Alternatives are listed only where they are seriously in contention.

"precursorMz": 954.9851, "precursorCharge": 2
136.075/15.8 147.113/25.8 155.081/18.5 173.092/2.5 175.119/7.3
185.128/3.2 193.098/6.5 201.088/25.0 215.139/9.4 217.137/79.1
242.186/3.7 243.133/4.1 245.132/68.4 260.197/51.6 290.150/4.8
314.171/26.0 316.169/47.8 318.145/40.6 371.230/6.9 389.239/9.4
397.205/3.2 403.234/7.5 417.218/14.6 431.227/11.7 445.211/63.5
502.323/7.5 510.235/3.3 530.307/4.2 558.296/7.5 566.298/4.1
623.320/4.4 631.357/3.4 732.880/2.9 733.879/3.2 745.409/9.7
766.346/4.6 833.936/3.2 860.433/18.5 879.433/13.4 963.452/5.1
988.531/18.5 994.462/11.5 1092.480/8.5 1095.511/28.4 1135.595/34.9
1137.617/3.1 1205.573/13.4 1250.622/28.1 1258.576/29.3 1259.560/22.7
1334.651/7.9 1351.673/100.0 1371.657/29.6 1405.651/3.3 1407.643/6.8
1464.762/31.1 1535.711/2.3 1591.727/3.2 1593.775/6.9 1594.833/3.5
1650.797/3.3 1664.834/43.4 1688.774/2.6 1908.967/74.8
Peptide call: MLAEITDFKDNELELK
Est. probability: 99%
PTMs: none | Molecular formula: C84H137N19O29S | Theoretical neutral mass: 1907.9550 Da | Matched intensity: 71% | Backbone bonds with an ion: 13 of 15 | Neutral mass: 1907.956 Da
What each peak is: y(1) +K 147.113 | y(2) +L 260.197 | y(3) +E 389.239 | y(4) +L 502.323 | y(6) +NE 745.409 | y(7) +D 860.433 | y(8) +K 988.531 | y(9) +F 1135.595 | y(10) +D 1250.622 | y(11) +T 1351.673 | y(12) +I 1464.762 | y(12)++ 732.880 | y(14) +AE 1664.834 | b(2) +ML 245.132 | b(3) +A 316.169 | b(4) +E 445.211 | b(5) +I 558.296 | b(12) 1407.643 | y(2)-H2O 242.186 | y(3)-H2O 371.230 | y(11)-NH3 1334.651 | a(2) 217.137 | a(4) 417.218 | p 1908.967 | int AE-CO 173.092 | int LA 185.128 | int AE 201.088 | int IT 215.139 | int EI 243.133 | int LAE 314.171

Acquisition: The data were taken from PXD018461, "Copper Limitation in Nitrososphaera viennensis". This sample is of Nitrososphaera viennensis EN76 origin. The study examines how the soil ammonia-oxidizing archaeon Nitrososphaera viennensis responds to copper limitation induced by the chelator TETA. Transcriptomics compared copper-limited and copper-replete cultures. Proteomics covered only two copper-limited cultures harvested on day 13, with no control proteomes. The proteins were cleaved with trypsin. Data acquired on Q Exactive Plus. Processing: isotope clusters collapsed and converted to charge 1; other peaks left as measured.